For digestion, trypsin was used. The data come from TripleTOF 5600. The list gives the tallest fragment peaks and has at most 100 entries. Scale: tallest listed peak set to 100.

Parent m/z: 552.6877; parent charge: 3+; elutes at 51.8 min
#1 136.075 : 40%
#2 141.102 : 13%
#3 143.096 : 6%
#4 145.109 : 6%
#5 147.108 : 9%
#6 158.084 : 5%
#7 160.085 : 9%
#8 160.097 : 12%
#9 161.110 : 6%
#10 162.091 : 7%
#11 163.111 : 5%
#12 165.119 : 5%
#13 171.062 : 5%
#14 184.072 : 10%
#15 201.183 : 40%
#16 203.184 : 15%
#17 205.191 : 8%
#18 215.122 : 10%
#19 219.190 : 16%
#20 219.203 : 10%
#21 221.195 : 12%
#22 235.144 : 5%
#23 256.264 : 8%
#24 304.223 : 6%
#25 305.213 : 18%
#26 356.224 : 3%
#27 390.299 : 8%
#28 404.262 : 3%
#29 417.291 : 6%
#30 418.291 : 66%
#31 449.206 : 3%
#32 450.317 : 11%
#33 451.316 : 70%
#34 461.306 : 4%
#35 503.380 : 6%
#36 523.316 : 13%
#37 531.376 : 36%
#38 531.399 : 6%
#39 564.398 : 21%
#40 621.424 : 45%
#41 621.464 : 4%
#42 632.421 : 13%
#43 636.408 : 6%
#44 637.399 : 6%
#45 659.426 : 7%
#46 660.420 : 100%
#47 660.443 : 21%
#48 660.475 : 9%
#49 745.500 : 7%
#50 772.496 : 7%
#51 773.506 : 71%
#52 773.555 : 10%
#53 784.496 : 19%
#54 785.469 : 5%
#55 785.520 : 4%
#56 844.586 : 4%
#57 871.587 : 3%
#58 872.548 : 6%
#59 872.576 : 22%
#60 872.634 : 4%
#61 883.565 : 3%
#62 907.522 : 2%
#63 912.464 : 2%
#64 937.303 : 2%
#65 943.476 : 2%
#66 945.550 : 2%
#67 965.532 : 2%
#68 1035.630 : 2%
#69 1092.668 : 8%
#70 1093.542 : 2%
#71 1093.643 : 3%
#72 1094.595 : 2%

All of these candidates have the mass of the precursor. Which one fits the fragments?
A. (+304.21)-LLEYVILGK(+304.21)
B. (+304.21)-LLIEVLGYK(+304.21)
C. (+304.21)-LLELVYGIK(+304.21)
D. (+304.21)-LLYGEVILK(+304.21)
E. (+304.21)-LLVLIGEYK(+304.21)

Answer: C
The b and y ions that match come to 7 for A, 7 for B, 12 for C, 5 for D and 3 for E.

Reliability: 99%
Fragment annotation: 451.316 is y1, 564.398 is y2, 621.424 is y3, 784.496 is y4, 883.565 is y5, 418.291 is b1, 531.376 is b2, 660.420 is b3, 773.506 is b4, 872.576 is b5, 1035.630 is b6, 1092.668 is b7, 390.299 is a1, 503.380 is a2, 632.421 is a3, 136.075 is immonium Y, 305.213 is intact tag